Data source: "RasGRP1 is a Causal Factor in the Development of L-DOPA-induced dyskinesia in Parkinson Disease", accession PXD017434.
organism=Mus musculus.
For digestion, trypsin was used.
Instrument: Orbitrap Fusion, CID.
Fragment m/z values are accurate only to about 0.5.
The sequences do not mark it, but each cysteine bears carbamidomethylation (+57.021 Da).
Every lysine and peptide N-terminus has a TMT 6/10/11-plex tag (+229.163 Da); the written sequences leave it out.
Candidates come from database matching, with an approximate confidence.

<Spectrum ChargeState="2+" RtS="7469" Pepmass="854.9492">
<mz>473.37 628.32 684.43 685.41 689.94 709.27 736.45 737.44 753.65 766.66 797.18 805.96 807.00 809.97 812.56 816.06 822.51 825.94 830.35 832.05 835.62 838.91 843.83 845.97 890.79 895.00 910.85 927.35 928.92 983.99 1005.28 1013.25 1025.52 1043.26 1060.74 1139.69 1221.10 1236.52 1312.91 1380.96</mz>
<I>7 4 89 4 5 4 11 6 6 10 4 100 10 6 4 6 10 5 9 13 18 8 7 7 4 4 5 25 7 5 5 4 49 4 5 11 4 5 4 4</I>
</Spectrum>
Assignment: S[+79.9663]LSELADPNPK (50%) / SLS[+79.9663]ELADPNPK (45%)
Positional isomers that this scan does not fully resolve.
Explained peaks under the best match: 805.96 = prec-H3PO4++; 684.43 = y(4); 1025.52 = b(7); 927.35 = b(7)-H3PO4; 473.37 = y(2); 845.97 = prec-H2O++; 1236.52 = b(9); 812.56 = b(6)-H3PO4; 685.41 = y(4) iso1; 628.32 = b(4)-H3PO4; 1312.91 = y(10)